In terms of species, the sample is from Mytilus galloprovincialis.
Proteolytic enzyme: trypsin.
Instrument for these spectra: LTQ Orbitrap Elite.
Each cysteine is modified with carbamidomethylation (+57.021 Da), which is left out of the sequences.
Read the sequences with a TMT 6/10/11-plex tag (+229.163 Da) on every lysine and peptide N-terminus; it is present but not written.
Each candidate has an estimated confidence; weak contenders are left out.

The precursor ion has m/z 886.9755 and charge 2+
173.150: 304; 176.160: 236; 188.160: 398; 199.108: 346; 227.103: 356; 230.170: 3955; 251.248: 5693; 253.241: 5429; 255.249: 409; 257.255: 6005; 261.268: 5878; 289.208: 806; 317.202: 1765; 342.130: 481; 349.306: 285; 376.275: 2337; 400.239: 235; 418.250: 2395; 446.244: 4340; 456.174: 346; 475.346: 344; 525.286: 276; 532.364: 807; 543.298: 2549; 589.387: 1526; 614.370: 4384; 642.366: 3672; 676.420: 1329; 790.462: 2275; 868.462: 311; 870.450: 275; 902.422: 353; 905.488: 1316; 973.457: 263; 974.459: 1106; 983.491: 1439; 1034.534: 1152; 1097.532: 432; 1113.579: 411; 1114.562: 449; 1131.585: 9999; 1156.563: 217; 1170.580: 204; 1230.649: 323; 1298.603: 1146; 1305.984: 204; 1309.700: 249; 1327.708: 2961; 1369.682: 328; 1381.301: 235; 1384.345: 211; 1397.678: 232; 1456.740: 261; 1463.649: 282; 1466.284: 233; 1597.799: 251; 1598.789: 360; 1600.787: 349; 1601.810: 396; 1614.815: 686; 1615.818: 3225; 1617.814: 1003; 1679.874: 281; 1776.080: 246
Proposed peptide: SEPVPEDNSGGVK
Assignment confidence: 99%
Other possibilities: nothing close
Modified residues: only the fixed ones | Precursor mass error: +0.4 ppm | Explained intensity: 61% | Protein: Protein disulfide-isomerase (MGAL_10B041861, A0A8B6G1S8) | Residues: 353-365 | Species: Mytilus galloprovincialis | Order taken from the database: none
Interpreted peaks:
376.275	y1 +K
475.346	y2 +V
532.364	y3 +G
589.387	y4 +G
676.420	y5 +S
790.462	y6 +N
905.488	y7 +D
1034.534	y8 +E
1131.585	y9 +P
1230.649	y10 +V
1327.708	y11 +P
1456.740	y12 +E
317.202	b1 +S
446.244	b2 +E
543.298	b3 +P
642.366	b4 +V
868.462	b6 +PE
983.491	b7 +D
1097.532	b8 +N
1298.603	b11 +SGG
1397.678	b12 +V
1113.579	y9-H2O
1114.562	y9-NH3
1309.700	y11-H2O
525.286	b3-H2O
289.208	a1
418.250	a2
614.370	a4
1369.682	a12
199.108	int(EP-CO)
227.103	int(EP)
342.130	int(PED)
456.174	int(PEDN)
230.170	cleaved tag